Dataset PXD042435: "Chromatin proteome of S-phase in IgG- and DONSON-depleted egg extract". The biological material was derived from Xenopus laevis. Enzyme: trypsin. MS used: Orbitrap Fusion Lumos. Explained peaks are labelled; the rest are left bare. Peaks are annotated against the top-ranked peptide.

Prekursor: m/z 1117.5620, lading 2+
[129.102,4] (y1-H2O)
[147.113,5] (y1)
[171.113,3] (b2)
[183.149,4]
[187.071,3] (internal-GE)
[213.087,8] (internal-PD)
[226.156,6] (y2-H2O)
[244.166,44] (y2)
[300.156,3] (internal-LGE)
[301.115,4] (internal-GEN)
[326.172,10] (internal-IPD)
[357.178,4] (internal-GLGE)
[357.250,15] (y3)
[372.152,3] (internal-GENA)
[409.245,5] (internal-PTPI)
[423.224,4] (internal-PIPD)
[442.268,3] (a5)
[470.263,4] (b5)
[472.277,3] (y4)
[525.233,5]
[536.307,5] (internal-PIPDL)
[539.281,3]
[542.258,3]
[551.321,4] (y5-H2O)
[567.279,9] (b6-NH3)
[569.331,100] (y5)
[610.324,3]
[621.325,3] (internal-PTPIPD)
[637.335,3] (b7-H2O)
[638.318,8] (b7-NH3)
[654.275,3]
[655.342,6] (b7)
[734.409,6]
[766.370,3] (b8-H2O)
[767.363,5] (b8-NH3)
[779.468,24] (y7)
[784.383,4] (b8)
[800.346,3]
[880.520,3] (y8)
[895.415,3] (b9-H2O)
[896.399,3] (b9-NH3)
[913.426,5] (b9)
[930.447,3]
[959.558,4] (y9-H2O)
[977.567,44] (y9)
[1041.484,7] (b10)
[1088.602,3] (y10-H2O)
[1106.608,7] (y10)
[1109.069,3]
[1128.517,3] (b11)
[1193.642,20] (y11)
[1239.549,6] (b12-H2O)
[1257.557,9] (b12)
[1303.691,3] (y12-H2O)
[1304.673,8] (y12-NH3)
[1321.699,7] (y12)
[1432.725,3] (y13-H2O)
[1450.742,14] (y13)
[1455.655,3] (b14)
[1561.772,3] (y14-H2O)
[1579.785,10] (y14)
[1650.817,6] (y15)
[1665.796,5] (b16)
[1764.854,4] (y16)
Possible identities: {"LGLGENAEEQSEPTPIPDLPK": 0.99}
Mods: none
Mass error: -0.9 ppm
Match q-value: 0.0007